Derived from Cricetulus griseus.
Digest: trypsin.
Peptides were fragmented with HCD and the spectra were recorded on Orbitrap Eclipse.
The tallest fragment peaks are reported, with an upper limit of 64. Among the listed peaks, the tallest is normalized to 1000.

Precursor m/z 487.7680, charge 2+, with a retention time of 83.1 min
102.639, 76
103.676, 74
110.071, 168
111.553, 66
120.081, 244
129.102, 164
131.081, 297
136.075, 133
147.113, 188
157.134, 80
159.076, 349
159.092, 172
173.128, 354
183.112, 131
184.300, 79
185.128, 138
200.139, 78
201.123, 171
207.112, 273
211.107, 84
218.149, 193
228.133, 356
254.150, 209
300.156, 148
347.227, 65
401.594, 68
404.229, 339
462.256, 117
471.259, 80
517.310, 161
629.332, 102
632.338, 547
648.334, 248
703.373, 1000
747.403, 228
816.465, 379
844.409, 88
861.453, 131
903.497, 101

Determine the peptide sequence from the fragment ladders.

The precursor ion (m/z 487.7680, charge 2+) has a neutral mass of 973.521 Da.

y ions in order from the C-terminus, measured from water plus a proton (19.018):
y1 147.113: +128.095 = K
y2 218.149: +71.036 = A
y3 404.229: +186.080 = W
y4 517.310: +113.081 = L/I
y5 632.338: +115.028 = D
y6 703.373: +71.035 = A
y7 816.465: +113.092 = L/I
y8 903.497: +87.032 = S
From the final y ion to the whole peptide (MH+): 71.03 = A

Assigned peptide ASLADIWAK, theoretical mass 973.523 Da. Note that the steps do not separate L from I.

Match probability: 0.99
Fragment assignments: y1 at 147.113 | y2 at 218.149 | y3 at 404.229 | y4 at 517.310 | y5 at 632.338 | y6 at 703.373 | y7 at 816.465 | y8 at 903.497 | b2 at 159.076 | y1-H2O at 129.102 | y2-H2O at 200.139 | y2-NH3 at 201.123 | b3-H2O at 254.150 | a2 at 131.081 | internal LA-CO at 157.134 | internal LA at 185.128 | internal LAD at 300.156 | imm W at 159.092
Another precursor seems to contribute: LNVWDLSK/2 at m/z 487.77, with b2 at 228.133 | y3 at 347.227 | y4 at 462.256 | y5 at 648.334 | y6 at 747.403